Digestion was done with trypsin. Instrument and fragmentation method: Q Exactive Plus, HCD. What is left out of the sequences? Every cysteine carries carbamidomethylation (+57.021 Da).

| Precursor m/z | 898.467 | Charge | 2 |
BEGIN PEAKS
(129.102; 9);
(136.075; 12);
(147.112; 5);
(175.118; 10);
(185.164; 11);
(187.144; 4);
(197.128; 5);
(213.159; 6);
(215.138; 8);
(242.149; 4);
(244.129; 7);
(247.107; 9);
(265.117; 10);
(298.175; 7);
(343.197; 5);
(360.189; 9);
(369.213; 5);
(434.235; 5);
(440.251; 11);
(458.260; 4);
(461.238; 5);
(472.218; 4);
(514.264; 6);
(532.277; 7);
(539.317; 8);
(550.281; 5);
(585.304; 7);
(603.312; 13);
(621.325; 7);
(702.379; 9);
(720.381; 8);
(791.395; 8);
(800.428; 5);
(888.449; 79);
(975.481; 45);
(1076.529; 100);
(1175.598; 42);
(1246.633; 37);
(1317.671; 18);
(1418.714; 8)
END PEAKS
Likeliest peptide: YTLTAAVTSPAGGTASATR, probability 99%
Explained intensity: 84%; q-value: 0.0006
Assignments:
BEGIN PEAKS
(129.102; 9) unassigned;
(136.075; 12) immonium Y;
(147.112; 5) unassigned;
(175.118; 10) y(1);
(185.164; 11) unassigned;
(187.144; 4) internal TL-CO;
(197.128; 5) internal TL-H2O;
(213.159; 6) unassigned;
(215.138; 8) internal TL;
(242.149; 4) internal AAV;
(244.129; 7) internal TAA;
(247.107; 9) b(2)-H2O;
(265.117; 10) b(2);
(298.175; 7) unassigned;
(343.197; 5) internal TAAV;
(360.189; 9) b(3)-H2O;
(369.213; 5) unassigned;
(434.235; 5) y(4);
(440.251; 11) unassigned;
(458.260; 4) unassigned;
(461.238; 5) b(4)-H2O;
(472.218; 4) unassigned;
(514.264; 6) unassigned;
(532.277; 7) b(5)-H2O;
(539.317; 8) unassigned;
(550.281; 5) b(5);
(585.304; 7) unassigned;
(603.312; 13) b(6)-H2O;
(621.325; 7) b(6);
(702.379; 9) b(7)-H2O;
(720.381; 8) b(7);
(791.395; 8) y(9);
(800.428; 5) unassigned;
(888.449; 79) y(10);
(975.481; 45) y(11);
(1076.529; 100) y(12);
(1175.598; 42) y(13);
(1246.633; 37) y(14);
(1317.671; 18) y(15);
(1418.714; 8) y(16)
END PEAKS